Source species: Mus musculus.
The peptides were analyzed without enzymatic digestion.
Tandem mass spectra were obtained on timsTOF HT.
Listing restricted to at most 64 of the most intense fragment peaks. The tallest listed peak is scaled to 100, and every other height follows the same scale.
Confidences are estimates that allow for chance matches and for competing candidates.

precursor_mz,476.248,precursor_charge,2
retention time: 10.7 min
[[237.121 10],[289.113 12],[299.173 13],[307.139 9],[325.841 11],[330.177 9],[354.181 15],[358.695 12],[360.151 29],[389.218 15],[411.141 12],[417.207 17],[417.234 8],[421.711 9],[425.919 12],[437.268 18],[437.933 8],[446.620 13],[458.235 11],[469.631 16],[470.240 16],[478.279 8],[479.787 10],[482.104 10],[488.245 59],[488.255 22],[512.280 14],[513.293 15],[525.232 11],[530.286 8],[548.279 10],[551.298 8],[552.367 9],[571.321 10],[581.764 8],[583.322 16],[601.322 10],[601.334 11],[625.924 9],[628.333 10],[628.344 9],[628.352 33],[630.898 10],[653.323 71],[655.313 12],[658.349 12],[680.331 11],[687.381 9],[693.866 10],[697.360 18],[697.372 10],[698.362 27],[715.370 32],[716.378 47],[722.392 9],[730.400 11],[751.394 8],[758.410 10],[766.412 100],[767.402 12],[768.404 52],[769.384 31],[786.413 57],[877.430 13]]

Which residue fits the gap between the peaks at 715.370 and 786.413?
The gap comes to 71.043. The residue that fits is alanine (A), residue mass 71.037.

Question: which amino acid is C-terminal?
F = phenylalanine.

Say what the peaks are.
y2 = 237.12; int SGGS = 289.11; b3 = 299.17; int KSGG = 330.18; y6 = 525.23; b6 = 571.32; b7 = 628.34; y7 = 653.32; a8 = 687.38; b8-H2O = 697.36; b8 = 715.37; y8 = 766.41; b9-H2O = 768.40; b9-NH3 = 769.38; b9 = 786.41

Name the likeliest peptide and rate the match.
GQLKSGGSAF, probability 99%

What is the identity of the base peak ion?
Assignment for m/z 766.412: y8, i.e. the last 8 residues (LKSGGSAF), charge 1+.

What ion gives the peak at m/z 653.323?
The peak at m/z 653.323 is assigned to y7, which represents the last 7 residues (KSGGSAF), charge 1+.

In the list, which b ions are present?
b3, b6, b7, b8 and b9.

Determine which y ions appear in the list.
y2, y6, y7 and y8.